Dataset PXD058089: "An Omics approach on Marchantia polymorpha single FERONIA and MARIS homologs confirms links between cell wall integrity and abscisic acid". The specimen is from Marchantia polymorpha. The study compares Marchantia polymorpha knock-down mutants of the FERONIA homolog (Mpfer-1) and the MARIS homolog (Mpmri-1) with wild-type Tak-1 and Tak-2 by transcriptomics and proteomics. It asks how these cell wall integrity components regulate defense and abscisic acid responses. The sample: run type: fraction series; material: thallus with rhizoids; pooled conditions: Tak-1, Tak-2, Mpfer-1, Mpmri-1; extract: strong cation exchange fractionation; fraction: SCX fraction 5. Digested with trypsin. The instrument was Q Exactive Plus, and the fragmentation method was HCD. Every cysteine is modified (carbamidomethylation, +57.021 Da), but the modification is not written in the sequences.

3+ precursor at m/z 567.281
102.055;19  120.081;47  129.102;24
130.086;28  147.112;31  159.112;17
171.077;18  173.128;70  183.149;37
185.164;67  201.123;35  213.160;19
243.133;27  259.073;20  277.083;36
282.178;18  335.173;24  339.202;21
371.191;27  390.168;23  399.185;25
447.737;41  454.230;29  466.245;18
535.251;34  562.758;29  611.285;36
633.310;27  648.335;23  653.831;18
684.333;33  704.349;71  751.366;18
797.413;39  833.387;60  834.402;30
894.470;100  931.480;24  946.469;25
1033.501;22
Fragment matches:
147.112 → y1
684.333 → y5
797.413 → y6
894.470 → y7
447.737 → y7^2
466.245 → y11^3
129.102 → y1-H2O
130.086 → y1-NH3
633.310 → y10-H2O^2
399.185 → b4-H2O
102.055 → a1
339.202 → int. PLQ
390.168 → int. LEM[+15.9949]
454.230 → int. PLQD
120.081 → Imm-F
Shortlist:
1. ESSLEM[+15.9949]IPLQDFFK 90%
PTMs: oxidation on M6; Theoretical neutral mass: 1698.8175 Da; Bond coverage: 5 of 13; Precursor neutral mass: 1698.821 Da